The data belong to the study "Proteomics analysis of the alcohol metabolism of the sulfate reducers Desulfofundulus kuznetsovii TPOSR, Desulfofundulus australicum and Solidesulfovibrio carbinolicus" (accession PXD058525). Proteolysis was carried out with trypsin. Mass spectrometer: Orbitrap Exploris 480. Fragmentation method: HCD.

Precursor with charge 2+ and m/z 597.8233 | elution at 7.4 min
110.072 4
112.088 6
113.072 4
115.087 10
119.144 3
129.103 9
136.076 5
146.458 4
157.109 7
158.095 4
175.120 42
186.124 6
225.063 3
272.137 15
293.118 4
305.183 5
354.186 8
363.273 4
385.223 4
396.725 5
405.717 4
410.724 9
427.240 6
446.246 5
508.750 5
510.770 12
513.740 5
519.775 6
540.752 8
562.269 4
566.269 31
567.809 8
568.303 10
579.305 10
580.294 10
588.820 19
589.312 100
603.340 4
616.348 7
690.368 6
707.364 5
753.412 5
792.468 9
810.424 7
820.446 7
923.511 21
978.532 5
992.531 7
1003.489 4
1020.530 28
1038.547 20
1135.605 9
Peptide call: RDIGHGALAER - 99%
PTMs: none; Molecular formula: C49H83N19O16; Share of listed intensity explained: 67%; Cleavages seen: 9 of 10; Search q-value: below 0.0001; Protein: Polyribonucleotide nucleotidyltransferase (pnp, A0A4V0YQN0); Protein positions: 405-415; Observed mass: 1193.632 Da; Stretches of unproven order: G6-A7
Assignments: 110.072: H immonium | 112.088: R-NH3 immonium | 157.109: y1-H2O | 158.095: y1-NH3 | 175.120: y1 | 272.137: b2 | 354.186: b7++ | 385.223: b3 | 405.717: y8++ | 410.724: b8++ | 446.246: b9++ | 510.770: b10++ | 519.775: y10++ | 562.269: b5-NH3 | 579.305: b5 | 588.820: p-H2O++ | 589.312: p-NH3++ | 616.348: y6 | 707.364: b7 | 753.412: y7 | 810.424: y8 | 820.446: b8 | 923.511: y9 | 992.531: a10 | 1003.489: b10-NH3 | 1020.530: b10 | 1038.547: y10